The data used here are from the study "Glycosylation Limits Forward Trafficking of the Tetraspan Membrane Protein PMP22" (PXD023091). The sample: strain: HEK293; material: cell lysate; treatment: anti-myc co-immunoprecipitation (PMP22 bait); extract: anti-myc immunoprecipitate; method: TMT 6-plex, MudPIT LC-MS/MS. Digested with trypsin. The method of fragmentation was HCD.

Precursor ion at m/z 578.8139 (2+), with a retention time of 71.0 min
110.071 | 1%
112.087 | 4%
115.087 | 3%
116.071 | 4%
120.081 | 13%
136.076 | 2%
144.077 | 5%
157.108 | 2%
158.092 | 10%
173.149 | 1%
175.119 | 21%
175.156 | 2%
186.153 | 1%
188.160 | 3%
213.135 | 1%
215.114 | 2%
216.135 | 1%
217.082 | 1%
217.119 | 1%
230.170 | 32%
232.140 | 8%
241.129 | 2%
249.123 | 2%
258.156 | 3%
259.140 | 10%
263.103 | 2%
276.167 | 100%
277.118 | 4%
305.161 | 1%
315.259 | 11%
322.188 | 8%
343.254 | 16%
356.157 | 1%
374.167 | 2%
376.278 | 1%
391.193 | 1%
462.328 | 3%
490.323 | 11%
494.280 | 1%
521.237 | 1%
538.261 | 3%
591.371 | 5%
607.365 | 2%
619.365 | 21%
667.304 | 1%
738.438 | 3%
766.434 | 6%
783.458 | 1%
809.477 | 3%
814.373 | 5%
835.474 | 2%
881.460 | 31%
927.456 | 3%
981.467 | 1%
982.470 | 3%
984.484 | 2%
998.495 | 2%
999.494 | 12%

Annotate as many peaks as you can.
* 112.087 = imm. R-NH3
* 120.081 = imm. F
* 157.108 = y1-H2O
* 158.092 = y1-NH3
* 175.119 = y1
* 217.082 = int DT
* 230.170 = intact tag
* 249.123 = int FE-CO
* 258.156 = y2-H2O
* 259.140 = y2-NH3
* 263.103 = int FD
* 276.167 = y2
* 277.118 = int FE
* 315.259 = a1
* 343.254 = b1
* 374.167 = y3-NH3
* 391.193 = y3
* 462.328 = a2
* 490.323 = b2
* 521.237 = y4-NH3
* 538.261 = y4
* 591.371 = a3
* 619.365 = b3
* 667.304 = y5
* 738.438 = a4
* 766.434 = b4
* 814.373 = y6
* 881.460 = b5

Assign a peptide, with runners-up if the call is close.
[TMT6plex]-LFEFDTR (almost certain)

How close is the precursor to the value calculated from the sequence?
The error is +0.5 ppm relative to the theoretical m/z of 578.8136.